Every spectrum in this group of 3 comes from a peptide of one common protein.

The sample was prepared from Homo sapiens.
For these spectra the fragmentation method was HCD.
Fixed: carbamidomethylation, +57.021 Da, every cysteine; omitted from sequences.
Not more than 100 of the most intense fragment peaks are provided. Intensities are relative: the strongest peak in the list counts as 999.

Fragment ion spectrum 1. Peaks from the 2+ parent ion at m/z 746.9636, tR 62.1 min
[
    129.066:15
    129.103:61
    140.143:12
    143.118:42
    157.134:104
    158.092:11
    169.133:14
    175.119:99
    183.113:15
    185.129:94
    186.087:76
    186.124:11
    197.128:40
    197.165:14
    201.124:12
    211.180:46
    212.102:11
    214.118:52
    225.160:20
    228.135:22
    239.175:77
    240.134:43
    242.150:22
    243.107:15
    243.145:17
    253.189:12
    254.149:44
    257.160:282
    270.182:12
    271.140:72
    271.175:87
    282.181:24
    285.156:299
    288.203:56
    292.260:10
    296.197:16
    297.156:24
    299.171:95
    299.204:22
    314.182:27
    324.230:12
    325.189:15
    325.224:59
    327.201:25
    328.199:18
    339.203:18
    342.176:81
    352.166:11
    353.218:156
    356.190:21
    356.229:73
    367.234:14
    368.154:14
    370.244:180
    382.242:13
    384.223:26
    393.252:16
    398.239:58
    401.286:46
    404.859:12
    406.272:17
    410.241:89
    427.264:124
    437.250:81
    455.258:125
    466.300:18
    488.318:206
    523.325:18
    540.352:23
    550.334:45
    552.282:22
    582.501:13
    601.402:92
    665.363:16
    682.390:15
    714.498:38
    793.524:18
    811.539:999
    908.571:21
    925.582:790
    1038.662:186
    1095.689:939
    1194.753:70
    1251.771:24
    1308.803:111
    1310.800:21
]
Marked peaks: y1+ 175.119 | y2+ 288.203 | y3+ 401.286 | y4+ 488.318 | y5+ 601.402 | y7+ 811.539 | y7++ 406.272 | y8+ 925.582 | y9+ 1038.662 | y10+ 1095.689 | y11+ 1194.753 | y12+ 1251.771 | y13+ 1308.803 | b2+ 185.129 | b3+ 242.150 | b4+ 299.171 | b5+ 398.239 | b6+ 455.258 | b8+ 682.390 | y1-NH3+ 158.092 | y2-NH3+ 271.175 | y7-H2O+ 793.524 | b6-H2O+ 437.250 | b7-H2O+ 550.334 | b8-NH3+ 665.363 | a2+ 157.134 | a5+ 370.244 | a6+ 427.264 | int AG 129.066 | int LS-H2O 183.113 | int AGG 186.087 | int LS 201.124 | int NP 212.102 | int GGV 214.118 | int IN 228.135 | int VGI 270.182 | int GGVG 271.140 | int GIN 285.156 | int PLL 324.230 | int INP 325.189 | int GVGI 327.201 | int VGIN 384.223
Candidate: IAGGVGINPLLSILR
Probability: 99%
Alternatives: none close

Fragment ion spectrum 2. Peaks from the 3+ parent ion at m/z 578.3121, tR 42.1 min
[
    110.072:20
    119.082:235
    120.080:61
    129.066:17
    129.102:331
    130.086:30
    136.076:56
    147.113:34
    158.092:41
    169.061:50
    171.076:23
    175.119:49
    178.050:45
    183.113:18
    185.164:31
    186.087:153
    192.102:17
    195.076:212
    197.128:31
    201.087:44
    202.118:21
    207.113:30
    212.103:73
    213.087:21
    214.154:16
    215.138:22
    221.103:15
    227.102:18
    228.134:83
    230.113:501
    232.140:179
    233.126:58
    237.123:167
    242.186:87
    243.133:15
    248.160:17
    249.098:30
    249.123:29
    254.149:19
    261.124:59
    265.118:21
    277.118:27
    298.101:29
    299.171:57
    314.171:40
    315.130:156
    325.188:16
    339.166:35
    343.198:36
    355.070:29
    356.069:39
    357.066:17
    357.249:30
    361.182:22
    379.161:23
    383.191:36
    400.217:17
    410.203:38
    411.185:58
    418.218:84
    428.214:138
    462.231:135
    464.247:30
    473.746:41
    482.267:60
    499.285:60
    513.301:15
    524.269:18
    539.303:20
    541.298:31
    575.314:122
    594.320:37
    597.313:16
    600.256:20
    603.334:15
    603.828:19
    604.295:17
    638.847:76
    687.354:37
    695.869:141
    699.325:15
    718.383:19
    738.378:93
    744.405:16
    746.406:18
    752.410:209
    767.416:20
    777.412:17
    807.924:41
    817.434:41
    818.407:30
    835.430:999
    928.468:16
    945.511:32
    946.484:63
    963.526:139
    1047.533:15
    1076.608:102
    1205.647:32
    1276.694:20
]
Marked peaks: y1+ 175.119 | y2+ 232.140 | y3+ 361.182 | y4+ 462.231 | y5+ 575.314 | y6+ 738.378 | y7+ 835.430 | y7++ 418.218 | y8+ 963.526 | y8++ 482.267 | y9+ 1076.608 | y10+ 1205.647 | y10++ 603.334 | y11+ 1276.694 | y11++ 638.847 | y12++ 695.869 | y12+++ 464.247 | y13++ 752.410 | b2+ 230.113 | b3+ 343.198 | y1-NH3+ 158.092 | y7-NH3+ 818.407 | y8-H2O+ 945.511 | y10-H2O++ 594.320 | y12-NH3++ 687.354 | y14-NH3++ 807.924 | b2-H2O+ 212.103 | b2-NH3+ 213.087 | b3-H2O+ 325.188 | a2+ 202.118 | int NA 186.087 | int IT-H2O 197.128 | int AE 201.087 | int IT 215.138 | int IN 228.134 | int PY-CO 233.126 | int LK 242.186 | int EL 243.133 | int PY 261.124 | int INA 299.171 | int AEL 314.171 | int NAE 315.130 | int INAE 428.214 | int PYITE 604.295 | immonium Y 136.076
Candidate: TQINAELKPYITEGR
Probability: 99%
Alternatives: none close

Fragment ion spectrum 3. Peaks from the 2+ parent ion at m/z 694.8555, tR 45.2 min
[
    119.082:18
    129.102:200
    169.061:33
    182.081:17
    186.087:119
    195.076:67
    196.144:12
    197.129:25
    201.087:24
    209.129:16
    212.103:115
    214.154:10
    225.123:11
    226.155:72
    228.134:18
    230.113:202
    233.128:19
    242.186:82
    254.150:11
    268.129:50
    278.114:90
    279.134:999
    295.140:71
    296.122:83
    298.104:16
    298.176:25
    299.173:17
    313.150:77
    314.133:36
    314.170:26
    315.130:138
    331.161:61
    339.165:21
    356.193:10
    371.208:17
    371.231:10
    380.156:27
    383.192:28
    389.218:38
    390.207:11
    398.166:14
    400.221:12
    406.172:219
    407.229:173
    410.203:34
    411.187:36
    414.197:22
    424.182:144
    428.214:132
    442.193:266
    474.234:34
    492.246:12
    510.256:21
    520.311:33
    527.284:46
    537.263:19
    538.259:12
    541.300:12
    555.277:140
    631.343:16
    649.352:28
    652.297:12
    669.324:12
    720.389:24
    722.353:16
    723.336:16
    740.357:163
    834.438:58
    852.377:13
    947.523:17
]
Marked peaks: y1+ 182.081 | y2+ 279.134 | y3+ 407.229 | y4+ 520.311 | y5+ 649.352 | y6+ 720.389 | y7+ 834.438 | y8+ 947.523 | b3+ 314.133 | b4+ 442.193 | b5+ 555.277 | b6+ 669.324 | b7+ 740.357 | y3-H2O+ 389.218 | y3-NH3+ 390.207 | y5-H2O+ 631.343 | b2-H2O+ 195.076 | b3-H2O+ 296.122 | b4-H2O+ 424.182 | b5-H2O+ 537.263 | b5-NH3+ 538.259 | b6-NH3+ 652.297 | b7-H2O+ 722.353 | b7-NH3+ 723.336 | b8-NH3+ 852.377 | a4+ 414.197 | a5+ 527.284 | int NA 186.087 | int AE 201.087 | int TQ-H2O 212.103 | int KP 226.155 | int IN 228.134 | int TQ 230.113 | int LK 242.186 | int INA 299.173 | int TTQ-H2O 313.150 | int AEL 314.170 | int NAE 315.130 | int TTQ 331.161 | int QIN 356.193 | int ELK 371.231 | int INAE 428.214
Candidate: [Gln->pyro-Glu]-QTTQINAELKPY
Probability: 99%
Alternatives: none close

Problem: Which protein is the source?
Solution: Oxidoreductase NAD-binding domain-containing protein 1 (OXNAD1, Q96HP4).

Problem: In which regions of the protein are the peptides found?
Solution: IAGGVGINPLLSILR (175-189), QTTQINAELKPY (248-259), TQINAELKPYITEGR (250-264).

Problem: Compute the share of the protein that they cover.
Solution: 32 out of 312 residues (10%).